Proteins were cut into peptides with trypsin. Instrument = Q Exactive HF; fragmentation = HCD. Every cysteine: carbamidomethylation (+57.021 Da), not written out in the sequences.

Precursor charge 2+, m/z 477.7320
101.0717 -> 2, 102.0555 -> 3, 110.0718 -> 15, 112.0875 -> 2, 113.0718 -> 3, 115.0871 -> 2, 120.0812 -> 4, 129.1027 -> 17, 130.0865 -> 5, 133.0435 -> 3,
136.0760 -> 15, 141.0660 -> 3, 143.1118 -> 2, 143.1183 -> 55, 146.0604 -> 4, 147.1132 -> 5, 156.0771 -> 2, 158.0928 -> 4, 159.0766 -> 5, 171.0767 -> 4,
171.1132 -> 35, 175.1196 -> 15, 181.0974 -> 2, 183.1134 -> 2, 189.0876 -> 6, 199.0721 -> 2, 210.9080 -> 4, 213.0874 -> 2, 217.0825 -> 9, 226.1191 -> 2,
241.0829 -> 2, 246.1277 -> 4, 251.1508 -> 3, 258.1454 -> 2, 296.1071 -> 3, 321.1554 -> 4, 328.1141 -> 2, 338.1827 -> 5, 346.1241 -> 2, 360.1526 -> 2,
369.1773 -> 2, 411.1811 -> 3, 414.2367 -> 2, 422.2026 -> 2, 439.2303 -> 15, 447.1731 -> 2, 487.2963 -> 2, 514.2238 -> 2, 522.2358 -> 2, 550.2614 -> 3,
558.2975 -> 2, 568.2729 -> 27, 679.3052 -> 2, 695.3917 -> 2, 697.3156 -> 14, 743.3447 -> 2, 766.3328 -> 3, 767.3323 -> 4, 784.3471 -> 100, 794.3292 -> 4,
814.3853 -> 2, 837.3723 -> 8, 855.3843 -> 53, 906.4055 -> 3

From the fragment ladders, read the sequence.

At charge 2+, a precursor m/z of 477.7320 gives a neutral mass of 953.449 Da.

y ions, from the C-terminus, starting at water plus a proton (19.018):
y1 175.1196: +156.1018 = R
y2 338.1827: +163.0631 = Y
y3 439.2303: +101.0476 = T
y4 568.2729: +129.0426 = E
y5 697.3156: +129.0427 = E
y6 784.3471: +87.0315 = S
y7 855.3843: +71.0372 = A
Delta mass, final y ion to intact peptide (MH+): 99.07 = V

From a start of one proton (1.007), the b ions read from the N-terminal end:
b2 171.1132: +170.1059 = tentatively A + V, or G + L/I, order unknown
b3 258.1454: +87.0322 = S

The matched sequence, VASEETYR, has a theoretical mass of 953.445 Da.

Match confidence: near certain, 99%
Ion assignments:
* 102.0555 = imm(E)
* 112.0875 = imm(R-17)
* 136.0760 = imm(Y)
* 141.0660 = AS-18 internal
* 143.1183 = a2
* 158.0928 = y1-17
* 159.0766 = AS internal
* 171.1132 = b2
* 175.1196 = y1
* 189.0876 = SE-28 internal
* 199.0721 = SE-18 internal
* 217.0825 = SE internal
* 258.1454 = b3
* 321.1554 = y2-17
* 328.1141 = SEE-18 internal
* 338.1827 = y2
* 346.1241 = SEE internal
* 369.1773 = b4-18
* 422.2026 = y3-17
* 439.2303 = y3
* 447.1731 = SEET internal
* 550.2614 = y4-18
* 568.2729 = y4
* 679.3052 = y5-18
* 697.3156 = y5
* 766.3328 = y6-18
* 784.3471 = y6
* 837.3723 = y7-18
* 855.3843 = y7